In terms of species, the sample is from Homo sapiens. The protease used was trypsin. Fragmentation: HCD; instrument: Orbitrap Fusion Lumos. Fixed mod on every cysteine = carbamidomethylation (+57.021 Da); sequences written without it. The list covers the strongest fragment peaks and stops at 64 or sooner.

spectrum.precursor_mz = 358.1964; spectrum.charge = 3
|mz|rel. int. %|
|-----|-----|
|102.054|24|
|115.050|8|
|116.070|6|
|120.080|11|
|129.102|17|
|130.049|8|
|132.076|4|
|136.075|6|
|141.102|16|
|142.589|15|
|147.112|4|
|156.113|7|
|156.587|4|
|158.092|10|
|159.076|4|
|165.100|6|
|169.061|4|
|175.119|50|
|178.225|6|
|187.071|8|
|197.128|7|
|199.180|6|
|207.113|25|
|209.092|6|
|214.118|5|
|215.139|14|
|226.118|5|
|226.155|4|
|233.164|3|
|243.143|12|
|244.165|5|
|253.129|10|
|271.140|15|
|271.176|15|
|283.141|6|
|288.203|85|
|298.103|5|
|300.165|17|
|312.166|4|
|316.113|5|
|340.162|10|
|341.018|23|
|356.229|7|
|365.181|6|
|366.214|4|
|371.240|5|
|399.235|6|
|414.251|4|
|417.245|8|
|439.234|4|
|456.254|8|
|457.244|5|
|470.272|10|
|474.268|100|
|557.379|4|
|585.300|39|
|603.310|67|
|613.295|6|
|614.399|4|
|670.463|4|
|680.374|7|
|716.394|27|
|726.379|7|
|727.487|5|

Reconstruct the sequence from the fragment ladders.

The precursor appears at m/z 358.1964 with charge 3+; its neutral mass is 1071.567 Da.

The y ions, taken from the C-terminus, build up from water plus a proton (19.018):
y1 175.119: +156.101 = R
y2 288.203: +113.084 = L/I
y3 417.245: +129.042 = E
y4 474.268: +57.023 = G
y5 603.310: +129.042 = E
y6 716.394: +113.084 = L/I
Gap from the last y ion to MH+: 356.18 = an unresolved gap

From these steps alone: {356.18}LEGELR. Read L as L or I.

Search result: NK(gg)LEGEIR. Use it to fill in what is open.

Gap 356.18 -> NK(gg) (356.181)
Its calculated mass is 1071.567 Da, and the precursor gives 1071.567.

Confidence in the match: 99%
Fragment matches:
102.05: imm(E)
158.09: y1-NH3
159.08: int. EG-CO
169.06: int. EG-H2O
175.12: y1
187.07: int. EG
271.18: y2-NH3
288.20: y2
298.10: int. EGE-H2O
300.17: b4²⁺
316.11: int. EGE
340.16: b2-NH3
356.23: int. K(gg)L
399.24: y3-H2O
417.25: y3
456.25: y4-H2O
457.24: y4-NH3
470.27: b3
474.27: y4
585.30: y5-H2O
603.31: y5
716.39: y6